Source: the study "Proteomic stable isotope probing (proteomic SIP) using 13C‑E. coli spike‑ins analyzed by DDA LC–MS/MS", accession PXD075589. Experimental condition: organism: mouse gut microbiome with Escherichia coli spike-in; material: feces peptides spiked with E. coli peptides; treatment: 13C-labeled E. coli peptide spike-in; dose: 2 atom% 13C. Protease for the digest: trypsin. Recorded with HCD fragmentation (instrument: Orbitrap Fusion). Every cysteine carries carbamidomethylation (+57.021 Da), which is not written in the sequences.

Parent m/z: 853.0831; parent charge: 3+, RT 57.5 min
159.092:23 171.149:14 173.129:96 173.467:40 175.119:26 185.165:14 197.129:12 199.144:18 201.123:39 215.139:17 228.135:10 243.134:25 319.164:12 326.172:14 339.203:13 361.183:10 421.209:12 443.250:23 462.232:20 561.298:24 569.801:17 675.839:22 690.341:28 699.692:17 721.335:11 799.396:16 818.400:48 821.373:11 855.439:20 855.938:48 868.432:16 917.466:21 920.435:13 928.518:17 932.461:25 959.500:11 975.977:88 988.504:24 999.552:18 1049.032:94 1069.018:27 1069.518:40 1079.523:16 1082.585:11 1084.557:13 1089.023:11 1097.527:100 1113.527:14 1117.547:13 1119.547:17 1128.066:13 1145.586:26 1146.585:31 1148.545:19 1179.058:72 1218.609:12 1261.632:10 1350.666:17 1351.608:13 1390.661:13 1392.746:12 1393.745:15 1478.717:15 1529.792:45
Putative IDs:
- SLYGWSQTRPTYEAVQEVTGER, probability 0.99
Modifications: none
Precursor mass error: +1.2 ppm
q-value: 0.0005
Precursor neutral mass: 2556.227 Da
Order not fixed by the main ion series: S1-L2, T8-R9, P10-Y12, G20-E21
Explained peaks:
159.092 23 immonium W
171.149 14 unknown
173.129 96 a(2)
173.467 40 unknown
175.119 26 y(1)
185.165 14 unknown
197.129 12 unknown
199.144 18 unknown
201.123 39 b(2)
215.139 17 unknown
228.135 10 internal VQ
243.134 25 unknown
319.164 12 unknown
326.172 14 unknown
339.203 13 unknown
361.183 10 y(3)
421.209 12 b(4)
443.250 23 unknown
462.232 20 y(4)
561.298 24 y(5)
569.801 17 unknown
675.839 22 unknown
690.341 28 y(6)
699.692 17 unknown
721.335 11 unknown
799.396 16 unknown
818.400 48 y(7)
821.373 11 unknown
855.439 20 unknown
855.938 48 unknown
868.432 16 y(15)^2+
917.466 21 y(8)
920.435 13 unknown
928.518 17 unknown
932.461 25 y(16)^2+
959.500 11 unknown
975.977 88 y(17)^2+
988.504 24 y(9)
999.552 18 unknown
1049.032 94 unknown
1069.018 27 y(18)^2+
1069.518 40 y(18)^2+ 13C
1079.523 16 b(9)
1082.585 11 unknown
1084.557 13 unknown
1089.023 11 y(19)-NH3^2+
1097.527 100 y(19)^2+
1113.527 14 unknown
1117.547 13 y(10)
1119.547 17 unknown
1128.066 13 unknown
1145.586 26 unknown
1146.585 31 unknown
1148.545 19 unknown
1179.058 72 y(20)^2+
1218.609 12 unknown
1261.632 10 unknown
1350.666 17 unknown
1351.608 13 unknown
1390.661 13 unknown
1392.746 12 unknown
1393.745 15 unknown
1478.717 15 y(13)
1529.792 45 unknown